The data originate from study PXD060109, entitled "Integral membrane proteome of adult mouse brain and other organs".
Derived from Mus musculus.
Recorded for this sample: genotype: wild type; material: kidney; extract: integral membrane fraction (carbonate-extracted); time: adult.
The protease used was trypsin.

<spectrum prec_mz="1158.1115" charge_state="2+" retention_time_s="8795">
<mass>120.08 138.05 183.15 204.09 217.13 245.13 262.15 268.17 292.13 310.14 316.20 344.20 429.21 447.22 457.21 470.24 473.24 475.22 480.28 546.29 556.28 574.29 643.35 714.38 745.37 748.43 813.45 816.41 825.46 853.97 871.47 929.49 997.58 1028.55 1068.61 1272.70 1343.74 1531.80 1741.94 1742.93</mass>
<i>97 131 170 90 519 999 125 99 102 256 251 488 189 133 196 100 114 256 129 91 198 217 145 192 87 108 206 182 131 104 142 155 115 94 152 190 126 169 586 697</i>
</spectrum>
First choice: ETPFVPIGMAGFAAIVAYGLYK
Match confidence: 99%
Modified residues: none | Elemental formula: C112H167N23O28S | Monoisotopic mass: 2314.2072 Da | Precursor mass error: +0.6 ppm | Share of listed intensity explained: 60% | Source protein: HIG1 domain family member 1A, mitochondrial (Higd1a, Q9JLR9) | Location: 26-47 | Organism: Mus musculus
Peak labels:
  120.08 imm. F
  268.17 internal-PIG
  292.13 internal-AYG
  310.14 b3-H2O
  344.20 internal-PFV
  447.22 a4
  457.21 b4-H2O
  470.24 internal-PIGMA
  475.22 b4
  480.28 y4
  546.29 a5
  556.28 b5-H2O
  574.29 b5
  643.35 y5
  714.38 y6
  813.45 y7
  871.47 y17++
  997.58 y9
  1068.61 y10
  1272.70 y12
  1343.74 y13
  1531.80 y15
  1741.94 y17
  1742.93 y17 isotope